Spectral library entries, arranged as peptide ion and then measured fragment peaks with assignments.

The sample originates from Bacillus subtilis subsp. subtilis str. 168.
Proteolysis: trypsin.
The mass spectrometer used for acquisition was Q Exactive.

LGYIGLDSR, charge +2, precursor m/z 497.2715
101.07	3	?
104.02	5	?
120.08	3	?
129.10	5	?
136.08	100	immonium Y
137.03	8	?
138.09	6	?
147.11	3	?
150.99	14	?
169.00	14	?
171.11	6	b_2
172.49	3	?
175.12	5	y_1
197.13	7	?
211.89	12	?
215.14	6	?
224.04	7	?
240.04	24	?
241.02	4	?
249.16	16	?
256.01	14	?
258.05	5	?
259.31	3	?
262.15	37	y_2
289.16	4	?
296.23	3	?
334.18	17	b_3
377.18	3	y_3
547.28	58	y_5
660.37	23	y_6
823.44	6	y_7
880.45	21	y_8
1533.29	3	?
Assignment confidence: firm